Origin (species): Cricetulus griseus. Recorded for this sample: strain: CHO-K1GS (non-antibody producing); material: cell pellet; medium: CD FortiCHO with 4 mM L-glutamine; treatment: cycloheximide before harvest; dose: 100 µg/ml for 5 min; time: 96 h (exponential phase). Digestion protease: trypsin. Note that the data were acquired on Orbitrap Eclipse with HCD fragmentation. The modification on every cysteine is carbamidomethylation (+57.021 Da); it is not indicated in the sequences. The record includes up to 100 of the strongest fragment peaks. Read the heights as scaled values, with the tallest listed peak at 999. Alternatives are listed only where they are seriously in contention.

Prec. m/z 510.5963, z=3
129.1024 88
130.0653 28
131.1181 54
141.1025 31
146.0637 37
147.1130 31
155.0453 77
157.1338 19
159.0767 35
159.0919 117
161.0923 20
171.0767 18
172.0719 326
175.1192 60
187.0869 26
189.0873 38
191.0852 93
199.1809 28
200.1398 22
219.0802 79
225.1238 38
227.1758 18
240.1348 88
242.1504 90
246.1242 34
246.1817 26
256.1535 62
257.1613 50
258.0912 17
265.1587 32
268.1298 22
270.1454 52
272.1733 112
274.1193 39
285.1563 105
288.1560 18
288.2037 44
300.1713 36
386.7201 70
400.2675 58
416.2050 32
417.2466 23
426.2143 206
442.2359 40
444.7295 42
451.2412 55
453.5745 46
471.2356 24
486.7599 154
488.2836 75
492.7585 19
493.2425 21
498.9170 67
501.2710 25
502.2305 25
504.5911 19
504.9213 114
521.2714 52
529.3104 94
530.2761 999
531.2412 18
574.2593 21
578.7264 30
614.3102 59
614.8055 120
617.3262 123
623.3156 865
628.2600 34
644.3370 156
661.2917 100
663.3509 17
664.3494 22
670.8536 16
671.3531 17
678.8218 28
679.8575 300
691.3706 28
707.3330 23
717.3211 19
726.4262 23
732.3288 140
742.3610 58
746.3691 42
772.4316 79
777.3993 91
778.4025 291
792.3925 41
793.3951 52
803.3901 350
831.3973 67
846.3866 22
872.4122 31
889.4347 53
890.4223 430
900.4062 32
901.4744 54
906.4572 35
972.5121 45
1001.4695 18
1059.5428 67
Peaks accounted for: y1 +R (175.1192); y2 +P (272.1733); y3 +K (400.2675); y4 +E (529.3104); y4^2 (265.1587); y5 +D (644.3370); y6 +K (772.4316); y6^2 (386.7201); y7 +E (901.4744); y7^2 (451.2412); y8 +A (972.5121); y8^2 (486.7599); y9 +S (1059.5428); y9^2 (530.2761); y10^2 +W (623.3156); y11^2 +L (679.8575); y11^3 (453.5745); b2 +GN (172.0719); b3 +L (285.1563); b4 +W (471.2356); b9 (1001.4695); y4-H2O^2 (256.1535); y7-H2O^2 (442.2359); y9-H2O^2 (521.2714); y10-H2O^2 (614.3102); y10-NH3^2 (614.8055); y11-H2O^2 (670.8536); b2-NH3 (155.0453); b3-NH3 (268.1298); a3 (257.1613); precursor-H2O^3 (504.5911); precursor-NH3^3 (504.9213); internal SA (159.0767); internal WS-CO (246.1242); internal WS (274.1193); internal LW (300.1713); internal KDEK (501.2710); imm. W (159.0919); y11-H2O^2 M+1 (671.3531)
First choice: GNLWSAEKDEKPR [almost certain]
Monoisotopic mass: 1528.7634 Da | Precursor error: +2.4 ppm | Bonds covered: 11 of 12 | Neutral mass: 1528.767 Da
Likely also present: MSGEEAEIR/2 at m/z 511.24, with b2 (219.0802); y2 (288.2037); y3 (417.2466); y4 (488.2836); y5 (617.3262); y6 (746.3691); y7 (803.3901); y8 (890.4223)